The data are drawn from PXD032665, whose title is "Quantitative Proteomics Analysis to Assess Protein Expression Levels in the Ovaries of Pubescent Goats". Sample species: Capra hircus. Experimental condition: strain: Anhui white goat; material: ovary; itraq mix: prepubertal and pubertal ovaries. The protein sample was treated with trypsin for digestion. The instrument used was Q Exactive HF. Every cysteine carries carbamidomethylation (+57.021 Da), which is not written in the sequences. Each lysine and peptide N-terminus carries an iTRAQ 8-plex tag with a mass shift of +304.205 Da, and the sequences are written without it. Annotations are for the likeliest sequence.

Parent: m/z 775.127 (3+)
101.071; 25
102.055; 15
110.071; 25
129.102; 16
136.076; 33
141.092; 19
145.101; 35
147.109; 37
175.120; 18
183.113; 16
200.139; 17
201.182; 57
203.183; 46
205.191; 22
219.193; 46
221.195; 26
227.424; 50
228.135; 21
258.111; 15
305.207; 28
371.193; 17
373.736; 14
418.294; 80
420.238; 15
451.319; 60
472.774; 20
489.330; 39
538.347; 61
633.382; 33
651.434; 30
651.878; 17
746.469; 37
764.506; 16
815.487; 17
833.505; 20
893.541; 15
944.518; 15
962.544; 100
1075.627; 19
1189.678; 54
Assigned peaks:
ion	m/z
y1	451.32
y2	538.35
y3	651.43
y4	764.51
b1	418.29
b2	489.33
b4	633.38
b5	746.47
b6	833.51
b7	962.54
b8	1075.63
b9	1189.68
b6-H2O	815.49
b7-H2O	944.52
internal-IN-CO	200.14
internal-IN	228.14
internal-IQE	371.19
immonium Q	101.07
immonium E	102.06
Ranked matches:
1. IASGLSEINIQELLSK [confident]
Molecular formula: C89[13C]14H179N25[15N]2O32
Calculated mass: 2322.3620 Da
Matched intensity: 54%
Neutral mass: 2322.359 Da